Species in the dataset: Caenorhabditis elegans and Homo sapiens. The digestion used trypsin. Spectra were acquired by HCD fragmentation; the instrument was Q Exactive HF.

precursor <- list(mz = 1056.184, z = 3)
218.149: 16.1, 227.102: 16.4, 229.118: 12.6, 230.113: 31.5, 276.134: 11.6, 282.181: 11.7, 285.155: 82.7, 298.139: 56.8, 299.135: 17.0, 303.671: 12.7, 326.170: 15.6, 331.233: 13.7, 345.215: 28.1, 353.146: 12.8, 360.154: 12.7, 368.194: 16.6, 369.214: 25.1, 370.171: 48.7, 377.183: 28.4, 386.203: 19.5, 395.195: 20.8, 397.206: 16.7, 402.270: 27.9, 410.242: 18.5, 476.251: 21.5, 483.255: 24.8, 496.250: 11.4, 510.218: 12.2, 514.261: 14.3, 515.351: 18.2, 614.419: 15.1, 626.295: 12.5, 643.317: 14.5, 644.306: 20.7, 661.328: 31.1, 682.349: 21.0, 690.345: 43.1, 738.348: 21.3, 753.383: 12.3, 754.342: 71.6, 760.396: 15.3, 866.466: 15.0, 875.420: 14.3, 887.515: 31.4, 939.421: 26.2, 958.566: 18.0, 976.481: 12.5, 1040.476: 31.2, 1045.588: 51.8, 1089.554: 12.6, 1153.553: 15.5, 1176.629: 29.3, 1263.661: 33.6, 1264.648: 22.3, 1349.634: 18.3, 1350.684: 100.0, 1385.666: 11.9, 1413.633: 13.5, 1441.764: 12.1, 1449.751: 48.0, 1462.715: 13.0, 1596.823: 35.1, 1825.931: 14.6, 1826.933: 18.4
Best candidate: APEVPVISGAFC[+57.0215]YDVVLDSKLDEWMPTK
Posterior probability: 0.60
Precursor neutral mass: 3165.530 Da
Assignments:
- 298.139: b3
- 345.215: y3
- 369.214: a4
- 397.206: b4
- 476.251: y4
- 1349.634: y11
- 1385.666: y24^2
- 1462.715: y12